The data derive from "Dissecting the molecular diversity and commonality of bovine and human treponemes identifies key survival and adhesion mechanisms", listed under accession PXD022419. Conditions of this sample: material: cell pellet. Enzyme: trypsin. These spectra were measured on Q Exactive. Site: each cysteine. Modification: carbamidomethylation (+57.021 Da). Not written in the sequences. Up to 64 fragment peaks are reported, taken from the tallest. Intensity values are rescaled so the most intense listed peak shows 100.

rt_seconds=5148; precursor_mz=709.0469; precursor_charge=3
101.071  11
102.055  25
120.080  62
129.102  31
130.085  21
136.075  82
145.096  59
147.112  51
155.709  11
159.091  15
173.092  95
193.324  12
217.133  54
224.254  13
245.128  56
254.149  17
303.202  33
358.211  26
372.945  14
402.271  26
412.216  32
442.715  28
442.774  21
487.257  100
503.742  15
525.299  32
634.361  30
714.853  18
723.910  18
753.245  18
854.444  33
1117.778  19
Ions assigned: 102.055 E immonium; 120.080 F immonium; 129.102 y1-H2O; 130.085 y1-NH3; 136.075 Y immonium; 145.096 a2; 147.112 y1; 173.092 b2; 217.133 internal PF-CO; 245.128 internal PF; 303.202 y3; 358.211 internal LPF; 402.271 y4; 487.257 internal PFLE; 525.299 b6-H2O; 634.361 y6; 854.444 y8
Proposed peptides:
1) TAALSVLPFLEEGYTMVGVK, highly likely
PTMs: none
Molecular formula: C98H157N21O29S
Calculated monoisotopic mass: 2124.1177 Da
Error: +0.6 ppm
Explained intensity: 76%
Residues the ladder does not order: T1-A2, A3-E12, G13-Y14, T15-M16, G18-V19